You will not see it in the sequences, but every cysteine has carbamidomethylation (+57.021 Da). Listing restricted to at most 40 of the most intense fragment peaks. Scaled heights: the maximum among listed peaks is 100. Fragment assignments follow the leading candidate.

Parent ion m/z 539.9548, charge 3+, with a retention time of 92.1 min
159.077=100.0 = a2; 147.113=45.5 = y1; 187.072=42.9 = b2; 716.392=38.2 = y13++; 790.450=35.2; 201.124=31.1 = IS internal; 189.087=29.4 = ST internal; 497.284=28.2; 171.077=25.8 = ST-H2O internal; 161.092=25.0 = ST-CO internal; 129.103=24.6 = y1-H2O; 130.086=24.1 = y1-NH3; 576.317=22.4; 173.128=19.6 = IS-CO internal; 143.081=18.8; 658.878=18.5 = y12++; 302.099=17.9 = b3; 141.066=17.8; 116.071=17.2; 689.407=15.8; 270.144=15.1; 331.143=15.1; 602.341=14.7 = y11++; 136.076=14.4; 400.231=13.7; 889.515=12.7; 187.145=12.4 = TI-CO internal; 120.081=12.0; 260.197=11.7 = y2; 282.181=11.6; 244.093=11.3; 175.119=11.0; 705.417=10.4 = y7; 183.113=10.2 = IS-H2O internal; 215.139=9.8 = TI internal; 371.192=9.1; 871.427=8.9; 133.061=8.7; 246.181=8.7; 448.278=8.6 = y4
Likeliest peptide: DADLNRVESGISTIK
Est. probability: 99%
PTMs: none | Formula: C67H116N20O26 | Error: +3.5 ppm | Bond coverage: 7 of 14 | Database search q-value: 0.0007 | Protein's organism: Caenorhabditis elegans | Measured neutral mass: 1616.843 Da

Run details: Organisms in this study: Caenorhabditis elegans and Homo sapiens. Protein cleavage by trypsin. Acquisition: HCD on Q Exactive HF.